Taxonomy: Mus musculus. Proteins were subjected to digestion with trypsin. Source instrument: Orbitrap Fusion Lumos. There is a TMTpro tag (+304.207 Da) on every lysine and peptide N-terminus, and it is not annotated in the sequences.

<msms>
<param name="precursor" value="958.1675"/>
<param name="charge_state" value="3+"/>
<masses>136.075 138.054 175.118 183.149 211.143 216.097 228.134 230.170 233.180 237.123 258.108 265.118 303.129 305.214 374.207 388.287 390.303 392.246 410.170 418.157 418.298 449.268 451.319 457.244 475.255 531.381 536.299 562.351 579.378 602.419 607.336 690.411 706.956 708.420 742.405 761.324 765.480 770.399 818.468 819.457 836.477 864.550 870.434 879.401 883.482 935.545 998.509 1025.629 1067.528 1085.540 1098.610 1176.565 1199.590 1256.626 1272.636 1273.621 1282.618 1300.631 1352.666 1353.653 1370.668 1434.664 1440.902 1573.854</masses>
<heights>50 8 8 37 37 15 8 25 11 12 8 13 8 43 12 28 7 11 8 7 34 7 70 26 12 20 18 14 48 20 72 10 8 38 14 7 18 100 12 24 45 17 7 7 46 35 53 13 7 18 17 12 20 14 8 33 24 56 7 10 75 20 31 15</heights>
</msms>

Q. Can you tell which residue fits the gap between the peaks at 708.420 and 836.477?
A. The residue mass of glutamine (Q) is 128.059, which matches the gap of 128.057.

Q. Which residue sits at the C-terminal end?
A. Lysine, symbol K.

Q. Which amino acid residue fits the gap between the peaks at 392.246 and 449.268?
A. The difference is 57.022, which corresponds to glycine (G), residue mass 57.021.

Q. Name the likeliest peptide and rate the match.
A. SGSAYLDSNTPLYTYVQEQK [almost certain, 99%]

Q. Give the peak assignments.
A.
| m/z | ion |
|---|---|
| 136.075 | imm Y |
| 183.149 | int(PL-CO) |
| 211.143 | int(PL) |
| 216.097 | int(NT) |
| 228.134 | int(VQ) |
| 237.123 | int(YT-CO) |
| 258.108 | int(QE) |
| 265.118 | int(YT) |
| 303.129 | int(SNT) |
| 305.214 | cleaved tag |
| 374.207 | int(PLY) |
| 392.246 | b1 |
| 418.157 | int(DSNT) |
| 449.268 | b2 |
| 451.319 | y1 |
| 475.255 | int(TPLY) |
| 536.299 | b3 |
| 562.351 | y2-NH3 |
| 579.378 | y2 |
| 607.336 | b4 |
| 690.411 | y3-H2O |
| 708.420 | y3 |
| 742.405 | a5 |
| 770.399 | b5 |
| 818.468 | y4-H2O |
| 819.457 | y4-NH3 |
| 836.477 | y4 |
| 883.482 | b6 |
| 935.545 | y5 |
| 998.509 | b7 |
| 1067.528 | b8-H2O |
| 1085.540 | b8 |
| 1098.610 | y6 |
| 1199.590 | b9 |
| 1272.636 | a10 |
| 1282.618 | b10-H2O |
| 1300.631 | b10 |

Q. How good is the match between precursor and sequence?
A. The m/z should be 958.1669 in theory, so the error is +0.7 ppm.

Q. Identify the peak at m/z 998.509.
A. m/z 998.509 is due to b7, that is, the first 7 residues (SGSAYLD), charge 1+.

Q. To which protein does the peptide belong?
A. Filaggrin-2 (Flg2, Q2VIS4), residues 2338 to 2357.